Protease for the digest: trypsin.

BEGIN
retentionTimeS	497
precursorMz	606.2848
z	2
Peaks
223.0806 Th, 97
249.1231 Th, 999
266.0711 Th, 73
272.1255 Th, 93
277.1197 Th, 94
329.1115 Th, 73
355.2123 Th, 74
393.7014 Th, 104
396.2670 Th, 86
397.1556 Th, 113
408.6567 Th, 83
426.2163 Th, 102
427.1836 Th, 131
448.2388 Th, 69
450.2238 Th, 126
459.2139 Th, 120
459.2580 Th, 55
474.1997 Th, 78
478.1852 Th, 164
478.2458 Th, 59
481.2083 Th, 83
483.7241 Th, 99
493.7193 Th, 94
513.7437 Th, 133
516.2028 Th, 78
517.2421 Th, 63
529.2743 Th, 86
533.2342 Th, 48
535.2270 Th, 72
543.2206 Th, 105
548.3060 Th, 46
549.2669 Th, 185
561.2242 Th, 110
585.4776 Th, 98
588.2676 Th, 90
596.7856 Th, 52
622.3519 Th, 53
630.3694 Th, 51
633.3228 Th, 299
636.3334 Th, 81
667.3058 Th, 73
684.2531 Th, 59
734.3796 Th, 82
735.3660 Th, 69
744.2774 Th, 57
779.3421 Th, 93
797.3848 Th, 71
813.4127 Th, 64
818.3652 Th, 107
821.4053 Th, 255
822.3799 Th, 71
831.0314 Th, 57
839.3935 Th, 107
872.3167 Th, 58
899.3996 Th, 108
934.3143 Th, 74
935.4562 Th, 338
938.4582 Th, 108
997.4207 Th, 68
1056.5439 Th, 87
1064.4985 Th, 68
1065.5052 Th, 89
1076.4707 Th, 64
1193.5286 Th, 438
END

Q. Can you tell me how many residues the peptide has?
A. It contains 11 residues.

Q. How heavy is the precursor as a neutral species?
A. 1210.555 Da, calculated as (m/z − 1.00728) × 2.

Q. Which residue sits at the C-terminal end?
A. R = arginine.

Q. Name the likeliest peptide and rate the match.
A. FENSTSSNGLR (confidence 0.99)

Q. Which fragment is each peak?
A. a2 = 249.1231, y9 = 935.4562, y6 = 633.3228, y8 = 821.4053, b4 = 478.1852, b5-18 = 561.2242, b2 = 277.1197, y10 13C = 1065.5052, y5-17 = 529.2743, y7 = 734.3796, y10 = 1064.4985

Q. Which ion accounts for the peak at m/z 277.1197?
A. The peak at m/z 277.1197 belongs to b2, i.e. the first 2 residues (FE), charge 1+.

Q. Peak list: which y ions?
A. y6, y7, y8, y9 and y10.